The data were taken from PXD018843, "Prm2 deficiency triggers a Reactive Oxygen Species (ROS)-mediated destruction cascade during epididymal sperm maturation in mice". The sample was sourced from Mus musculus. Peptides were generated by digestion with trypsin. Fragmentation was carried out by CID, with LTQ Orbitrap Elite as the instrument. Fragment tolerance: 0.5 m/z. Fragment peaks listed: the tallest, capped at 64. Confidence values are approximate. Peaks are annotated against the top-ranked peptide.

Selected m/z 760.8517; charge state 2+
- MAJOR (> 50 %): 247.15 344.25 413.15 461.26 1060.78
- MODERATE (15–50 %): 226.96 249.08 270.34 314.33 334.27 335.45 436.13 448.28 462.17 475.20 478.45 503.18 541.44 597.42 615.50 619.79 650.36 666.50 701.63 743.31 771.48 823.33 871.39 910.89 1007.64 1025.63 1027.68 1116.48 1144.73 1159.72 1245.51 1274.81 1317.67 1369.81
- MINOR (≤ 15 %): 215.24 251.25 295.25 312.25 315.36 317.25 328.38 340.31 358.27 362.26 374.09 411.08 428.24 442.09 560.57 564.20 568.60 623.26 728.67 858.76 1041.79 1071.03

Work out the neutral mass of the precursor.
1519.689 Da, i.e. (m/z − 1.00728) × 2.

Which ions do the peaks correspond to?
y2 +VE 247.15, y3 +D 362.26, y4 +V 461.26, y5 +V 560.57, y8 +TPL 871.39, b3 +HSD 340.31, b4 +Y 503.18, b5 +M(+15.99) 650.36, b9 1060.78, b10 +V 1159.72, b11 +D 1274.81, y6-H2O++ 328.38, a3 312.25, a4 475.20, y4 13C 462.17

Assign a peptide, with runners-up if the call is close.
  HSDYM(+15.99)TPLVVDVE, confident, 98%

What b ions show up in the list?
b3, b4, b5, b9, b10 and b11.

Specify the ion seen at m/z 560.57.
Identity of m/z 560.57: y5 - the last 5 residues (VVDVE), charge 1+.

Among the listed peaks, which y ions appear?
y2, y3, y4, y5 and y8.